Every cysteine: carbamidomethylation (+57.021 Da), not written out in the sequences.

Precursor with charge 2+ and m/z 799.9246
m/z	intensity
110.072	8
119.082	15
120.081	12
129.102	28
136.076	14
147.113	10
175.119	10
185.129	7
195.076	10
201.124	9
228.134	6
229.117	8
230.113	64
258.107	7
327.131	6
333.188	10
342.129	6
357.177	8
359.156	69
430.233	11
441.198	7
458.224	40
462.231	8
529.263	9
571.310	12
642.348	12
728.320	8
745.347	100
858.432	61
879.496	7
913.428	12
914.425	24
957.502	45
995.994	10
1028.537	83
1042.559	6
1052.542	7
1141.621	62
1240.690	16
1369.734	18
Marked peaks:
175.119,y1
333.188,y3
462.231,y4
745.347,y7
858.432,y8
957.502,y9
1028.537,y10
1141.621,y11
1240.690,y12
1369.734,y13
230.113,b2
359.156,b3
458.224,b4
571.310,b5
642.348,b6
728.320,y7-NH3
342.129,b3-NH3
441.198,b4-NH3
430.233,a4
185.129,IA internal
201.124,EV-CO internal
229.117,EV internal
258.107,QE internal
357.177,QEV internal
ID: TQEVIAVLPGEEGTR
Posterior probability: 0.99
Precursor error: +2.2 ppm | Bonds covered: 10 of 14 | From protein: Uncharacterized protein (pdam_00010055, A0A3M6TT20) | Residues: 1042-1056 | Neutral mass: 1597.835 Da

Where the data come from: The specimen is from Pocillopora acuta. Experimental condition: material: whole larvae (pool of 10); time: stage 4 settler. Digestion enzyme: trypsin. Mass spectrometer Q Exactive HF, fragmentation HCD.